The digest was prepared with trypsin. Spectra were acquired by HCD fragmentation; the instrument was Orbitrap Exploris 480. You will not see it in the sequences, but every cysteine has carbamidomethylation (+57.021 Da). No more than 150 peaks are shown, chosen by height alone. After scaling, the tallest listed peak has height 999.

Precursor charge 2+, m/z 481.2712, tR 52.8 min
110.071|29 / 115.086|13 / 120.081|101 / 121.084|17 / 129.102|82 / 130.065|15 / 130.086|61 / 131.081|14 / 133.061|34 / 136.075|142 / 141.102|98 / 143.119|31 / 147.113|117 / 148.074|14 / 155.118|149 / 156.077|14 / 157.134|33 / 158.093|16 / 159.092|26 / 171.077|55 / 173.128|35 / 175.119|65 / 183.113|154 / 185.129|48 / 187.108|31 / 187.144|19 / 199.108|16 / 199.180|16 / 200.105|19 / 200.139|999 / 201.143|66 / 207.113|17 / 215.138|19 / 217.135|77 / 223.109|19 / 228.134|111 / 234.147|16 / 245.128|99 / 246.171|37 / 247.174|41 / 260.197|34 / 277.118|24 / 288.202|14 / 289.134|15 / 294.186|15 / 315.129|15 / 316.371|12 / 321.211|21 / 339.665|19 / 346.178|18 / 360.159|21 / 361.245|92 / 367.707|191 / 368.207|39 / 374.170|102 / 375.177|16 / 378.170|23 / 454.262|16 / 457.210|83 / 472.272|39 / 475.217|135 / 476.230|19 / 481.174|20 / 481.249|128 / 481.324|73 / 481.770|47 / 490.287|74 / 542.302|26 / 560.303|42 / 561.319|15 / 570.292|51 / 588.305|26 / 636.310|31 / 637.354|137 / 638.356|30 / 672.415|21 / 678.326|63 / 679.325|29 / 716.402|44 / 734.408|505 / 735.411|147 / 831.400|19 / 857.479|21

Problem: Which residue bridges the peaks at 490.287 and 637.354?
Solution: The separation is 147.067, consistent with phenylalanine (F) at residue mass 147.068.

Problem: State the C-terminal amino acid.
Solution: Lysine (K).

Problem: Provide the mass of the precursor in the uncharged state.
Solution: The value is 960.528 Da, the product of (m/z − 1.00728) and 2.

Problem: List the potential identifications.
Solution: NIPFETLK
How sure: 0.99

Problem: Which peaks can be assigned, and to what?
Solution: 147.11 = y_1, 260.20 = y_2, 361.25 = y_3, 490.29 = y_4, 637.35 = y_5, 734.41 = y_6, 367.71 = y_6 2+, 228.13 = b_2, 129.10 = y_1-H2O, 130.09 = y_1-NH3, 716.40 = y_6-H2O, 200.14 = a_2, 187.14 = int TL-CO, 215.14 = int TL, 217.14 = int PF-CO, 245.13 = int PF, 277.12 = int FE, 374.17 = int PFE, 475.22 = int PFET, 588.31 = int PFETL, 120.08 = imm(F), 121.08 = imm(F) M+1, 201.14 = a_2 M+1, 368.21 = y_6 2+ M+1, 375.18 = int PFE M+1, 638.36 = y_5 M+1, 735.41 = y_6 M+1